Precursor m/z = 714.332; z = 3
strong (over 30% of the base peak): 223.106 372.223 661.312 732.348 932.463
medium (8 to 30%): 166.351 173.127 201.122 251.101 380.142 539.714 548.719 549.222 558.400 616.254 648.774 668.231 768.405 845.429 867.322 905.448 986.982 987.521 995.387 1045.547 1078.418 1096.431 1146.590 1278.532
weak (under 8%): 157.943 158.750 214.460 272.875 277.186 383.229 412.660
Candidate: SYEC[+57.0215]QAQQTISLASSDPQK [confident, 99%]
Elemental formula: C88H141N25O35S
Monoisotopic mass: 2139.9743 Da
Intensity explained: 75%
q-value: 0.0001
Protein match: Lysosome-associated membrane glycoprotein 5 (LAMP5, Q9UJQ1)
Location: 179-197
Protein's organism: Homo sapiens
Precursor neutral mass: 2139.974 Da
Order taken from the database: S1-Y2, C4-Q5, A6-Q7, S14-D16, P17-K19
What each peak is:
ion	m/z
y(3)	372.223
y(6)	661.312
y(7)	732.348
y(8)	845.429
y(9)	932.463
y(10)	1045.547
y(11)	1146.590
b(2)	251.101
b(3)	380.142
b(5)	668.231
b(7)	867.322
b(8)	995.387
b(9)	1096.431
b(9)-H2O	1078.418
b(11)-H2O	1278.532
a(2)	223.106
int IS-CO	173.127
int IS	201.122

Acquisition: The sample was sourced from Homo sapiens. Cleavage enzyme: trypsin. Instrument: Orbitrap Fusion Lumos; fragmentation: HCD.